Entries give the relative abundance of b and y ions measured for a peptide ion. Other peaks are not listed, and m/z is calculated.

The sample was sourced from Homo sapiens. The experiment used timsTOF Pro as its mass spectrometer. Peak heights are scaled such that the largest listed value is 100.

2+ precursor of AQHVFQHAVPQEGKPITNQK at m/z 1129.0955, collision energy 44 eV
mz: 700.3988 I: 74 ann: y6
mz: 919.4533 I: 100 ann: b8
mz: 1018.5217 I: 84 ann: b9
mz: 1239.6692 I: 68 ann: y11
mz: 1243.6331 I: 18 ann: b11

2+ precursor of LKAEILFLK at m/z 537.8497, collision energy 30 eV
mz: 260.1969 I: 63 ann: y2
mz: 407.2653 I: 44 ann: y3
mz: 520.3494 I: 28 ann: y4
mz: 555.3501 I: 65 ann: b5
mz: 633.4334 I: 86 ann: y5
mz: 762.4760 I: 100 ann: y6
mz: 833.5131 I: 85 ann: y7
mz: 961.6081 I: 11 ann: y8

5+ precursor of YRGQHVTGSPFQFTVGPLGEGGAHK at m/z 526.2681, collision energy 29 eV
mz: 450.2278 I: 88 ann: b8++
mz: 469.2518 I: 67 ann: y5
mz: 493.7438 I: 91 ann: b9++
mz: 505.2518 I: 92 ann: b4
mz: 542.2701 I: 100 ann: b10++
mz: 598.2944 I: 28 ann: y6
mz: 642.3107 I: 40 ann: b5
mz: 655.3158 I: 59 ann: y7
mz: 768.3999 I: 47 ann: y8
mz: 865.4526 I: 54 ann: y9
mz: 986.4803 I: 78 ann: b9

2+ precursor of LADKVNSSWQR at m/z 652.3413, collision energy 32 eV
mz: 428.2504 I: 42 ann: b4
mz: 489.2568 I: 19 ann: y3
mz: 527.3188 I: 100 ann: b5
mz: 576.2889 I: 46 ann: y4
mz: 641.3617 I: 59 ann: b6
mz: 663.3209 I: 52 ann: y5
mz: 728.3937 I: 72 ann: b7
mz: 777.3638 I: 81 ann: y6
mz: 815.4258 I: 23 ann: b8
mz: 876.4323 I: 65 ann: y7
mz: 1001.5051 I: 16 ann: b9
mz: 1004.5272 I: 28 ann: y8
mz: 1119.5542 I: 29 ann: y9
mz: 1129.5636 I: 34 ann: b10

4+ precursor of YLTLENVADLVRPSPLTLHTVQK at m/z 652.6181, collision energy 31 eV
mz: 277.1547 I: 53 ann: b2
mz: 363.2189 I: 67 ann: y6++
mz: 374.2398 I: 47 ann: y3
mz: 378.2024 I: 100 ann: b3
mz: 491.2864 I: 39 ann: b4
mz: 610.8535 I: 28 ann: y11++
mz: 612.3464 I: 92 ann: y5
mz: 688.9041 I: 9 ann: y12++
mz: 725.4305 I: 41 ann: y6
mz: 794.9803 I: 72 ann: y14++
mz: 826.4781 I: 53 ann: y7
mz: 852.4938 I: 32 ann: y15++
mz: 888.0123 I: 40 ann: y16++
mz: 937.5466 I: 41 ann: y17++
mz: 994.5680 I: 57 ann: y18++
mz: 1059.0894 I: 73 ann: y19++
mz: 1115.6313 I: 40 ann: y20++
mz: 1220.6997 I: 18 ann: y11
mz: 1376.8009 I: 9 ann: y12
mz: 1387.7579 I: 9 ann: b12

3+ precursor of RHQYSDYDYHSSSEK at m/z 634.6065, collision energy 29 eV
mz: 337.6588 I: 76 ann: y6++
mz: 419.1905 I: 68 ann: y7++
mz: 533.2228 I: 100 ann: b8++
mz: 537.2515 I: 95 ann: y5
mz: 615.7491 I: 32 ann: y10++
mz: 672.3212 I: 57 ann: b5
mz: 674.3104 I: 59 ann: y6
mz: 683.2840 I: 34 ann: b10++
mz: 787.3482 I: 65 ann: b6
mz: 837.3737 I: 12 ann: y7
mz: 878.3533 I: 84 ann: b14++
mz: 952.4006 I: 70 ann: y8
mz: 1065.4385 I: 38 ann: b8
mz: 1115.4640 I: 55 ann: y9
mz: 1228.5018 I: 58 ann: b9
mz: 1230.4910 I: 34 ann: y10

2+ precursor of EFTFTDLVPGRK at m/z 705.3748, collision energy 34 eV
mz: 457.2881 I: 81 ann: y4
mz: 556.3566 I: 30 ann: y5
mz: 784.4676 I: 100 ann: y7
mz: 885.5153 I: 12 ann: y8
mz: 1032.5836 I: 53 ann: y9
mz: 1133.6313 I: 72 ann: y10

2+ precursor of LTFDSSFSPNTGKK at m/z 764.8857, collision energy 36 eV
mz: 215.1390 I: 34 ann: b2
mz: 275.2078 I: 15 ann: y2
mz: 332.2292 I: 24 ann: y3
mz: 433.2769 I: 19 ann: y4
mz: 477.2344 I: 25 ann: b4
mz: 547.3198 I: 3 ann: y5
mz: 564.2664 I: 32 ann: b5
mz: 644.3726 I: 96 ann: y6
mz: 651.2985 I: 27 ann: b6
mz: 731.4046 I: 100 ann: y7
mz: 798.3668 I: 14 ann: b7
mz: 878.4730 I: 63 ann: y8
mz: 885.3989 I: 31 ann: b8
mz: 965.5051 I: 56 ann: y9
mz: 1052.5371 I: 52 ann: y10
mz: 1096.4945 I: 9 ann: b10
mz: 1167.5641 I: 58 ann: y11
mz: 1197.5422 I: 5 ann: b11
mz: 1254.5637 I: 3 ann: b12
mz: 1314.6324 I: 37 ann: y12
mz: 1382.6587 I: 14 ann: b13
mz: 1415.6802 I: 11 ann: y13

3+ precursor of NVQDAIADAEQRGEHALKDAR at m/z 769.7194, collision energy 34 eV
mz: 246.1561 I: 100 ann: y2
mz: 342.1772 I: 15 ann: b3
mz: 457.2041 I: 36 ann: b4
mz: 489.2780 I: 37 ann: y4
mz: 528.2413 I: 23 ann: b5
mz: 602.3621 I: 45 ann: y5
mz: 640.8445 I: 15 ann: y11++
mz: 641.3253 I: 38 ann: b6
mz: 673.3992 I: 34 ann: y6
mz: 705.3658 I: 39 ann: y12++
mz: 740.8844 I: 41 ann: y13++
mz: 798.3979 I: 29 ann: y14++
mz: 810.4581 I: 7 ann: y7
mz: 833.9164 I: 51 ann: y15++
mz: 890.4584 I: 47 ann: y16++
mz: 925.9770 I: 44 ann: y17++
mz: 983.4905 I: 36 ann: y18++
mz: 1027.4691 I: 16 ann: b10
mz: 1031.5011 I: 33 ann: b19++
mz: 1047.5198 I: 78 ann: y19++

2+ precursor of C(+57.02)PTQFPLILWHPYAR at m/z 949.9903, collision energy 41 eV
mz: 359.1384 I: 44 ann: b3
mz: 487.1970 I: 56 ann: b4
mz: 506.2722 I: 99 ann: y4
mz: 634.2654 I: 77 ann: b5
mz: 643.3311 I: 100 ann: y5
mz: 829.4104 I: 14 ann: y6
mz: 942.4944 I: 56 ann: y7
mz: 957.4863 I: 74 ann: b8
mz: 1055.5785 I: 24 ann: y8
mz: 1070.5703 I: 27 ann: b9
mz: 1265.7153 I: 63 ann: y10
mz: 1393.7085 I: 63 ann: b11
mz: 1412.7838 I: 13 ann: y11
mz: 1540.8423 I: 35 ann: y12

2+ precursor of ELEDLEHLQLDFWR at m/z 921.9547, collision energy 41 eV
mz: 361.1983 I: 45 ann: y2
mz: 372.1765 I: 27 ann: b3
mz: 623.2936 I: 25 ann: y4
mz: 729.3301 I: 100 ann: b6
mz: 736.3777 I: 12 ann: y5
mz: 1114.5792 I: 75 ann: y8
mz: 1471.7328 I: 68 ann: y11

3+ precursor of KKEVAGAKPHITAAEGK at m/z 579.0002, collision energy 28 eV
mz: 386.2398 I: 45 ann: b3
mz: 404.2140 I: 44 ann: y4
mz: 455.2794 I: 34 ann: b9++
mz: 462.2509 I: 33 ann: y9++
mz: 475.2511 I: 13 ann: y5
mz: 485.3082 I: 27 ann: b4
mz: 523.8089 I: 71 ann: b10++
mz: 526.2984 I: 36 ann: y10++
mz: 556.3453 I: 97 ann: b5
mz: 576.2988 I: 24 ann: y6
mz: 580.3510 I: 25 ann: b11++
mz: 590.3276 I: 19 ann: y12++
mz: 613.3668 I: 15 ann: b6
mz: 625.8462 I: 46 ann: y13++
mz: 666.3933 I: 52 ann: b13++
mz: 675.3804 I: 49 ann: y14++
mz: 684.4039 I: 21 ann: b7
mz: 689.3828 I: 31 ann: y7
mz: 739.9017 I: 100 ann: y15++
mz: 766.4332 I: 37 ann: b15++
mz: 794.9439 I: 43 ann: b16++
mz: 803.9492 I: 46 ann: y16++
mz: 812.4988 I: 7 ann: b8
mz: 826.4418 I: 21 ann: y8
mz: 923.4945 I: 27 ann: y9
mz: 1179.6481 I: 35 ann: y12